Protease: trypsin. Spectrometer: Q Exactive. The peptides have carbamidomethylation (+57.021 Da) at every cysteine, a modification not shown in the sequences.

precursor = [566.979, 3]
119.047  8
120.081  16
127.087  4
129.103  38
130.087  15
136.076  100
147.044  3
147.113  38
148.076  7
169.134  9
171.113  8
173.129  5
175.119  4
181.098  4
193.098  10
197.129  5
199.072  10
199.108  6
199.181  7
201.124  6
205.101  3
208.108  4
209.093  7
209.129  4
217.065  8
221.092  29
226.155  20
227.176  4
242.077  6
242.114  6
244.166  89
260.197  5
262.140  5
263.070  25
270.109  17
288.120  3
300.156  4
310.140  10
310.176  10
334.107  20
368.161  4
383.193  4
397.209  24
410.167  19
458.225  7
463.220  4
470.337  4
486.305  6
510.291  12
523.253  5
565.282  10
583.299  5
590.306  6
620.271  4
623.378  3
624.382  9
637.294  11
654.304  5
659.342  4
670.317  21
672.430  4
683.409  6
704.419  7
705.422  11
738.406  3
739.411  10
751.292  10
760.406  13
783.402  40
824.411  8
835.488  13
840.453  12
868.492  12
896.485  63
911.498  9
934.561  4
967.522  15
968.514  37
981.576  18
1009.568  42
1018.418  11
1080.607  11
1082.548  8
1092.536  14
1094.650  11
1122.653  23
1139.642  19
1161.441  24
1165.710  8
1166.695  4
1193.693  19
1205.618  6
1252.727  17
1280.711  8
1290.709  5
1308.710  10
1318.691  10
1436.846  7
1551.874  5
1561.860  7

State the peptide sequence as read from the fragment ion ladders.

The precursor, m/z 566.979 with charge state 3+, has neutral mass 1697.915 Da.

y series, C-terminal residue first, counted from water plus a proton (19.018):
y1 147.113: +128.095 = K
y2 244.166: +97.053 = P
y4 470.337: +226.171 = perhaps L/I + L/I
y? 1139.642: +669.305 = a gap (residues unknown)
y? 1252.727: +113.085 = L/I
y? 1436.846: +184.119 = a mass that would fit A + L/I
y? 1551.874: +115.028 = D
The whole peptide (MH+) lies 147.05 above the last y ion, matching M(+15.99)

The b series is read from the N-terminus and starts from a proton (1.007):
b2 263.070: +262.063 = a mass that would fit D + M(+15.99), or M + M
b3 334.107: +71.037 = A

From b 334.107, y 1252.727 and the neutral mass: 113.10 = L/I

Reading, N- to C-terminus: M(ox)DALL(669.305 Da)(226.171 Da)PK (unresolved stretches are given as masses). Mass does not tell L from I, so L stands for either.

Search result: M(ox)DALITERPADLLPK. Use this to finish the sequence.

TERPAD weighs 669.308, for the gap of 669.305.
LL weighs 226.168, for the gap of 226.171.
The peptide's calculated mass is 1697.902 Da.

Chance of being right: 0.99
Peaks accounted for:
mz,ion
129.103,y1-H2O
130.087,y1-NH3
147.113,y1
199.072,b2-CH4SO
226.155,y2-H2O
244.166,y2
263.070,b2
270.109,b3-CH4SO
334.107,b3
383.193,b4-CH4SO
470.337,y4
683.409,y12 2+
1139.642,y10
1252.727,y11
1436.846,y13
1551.874,y14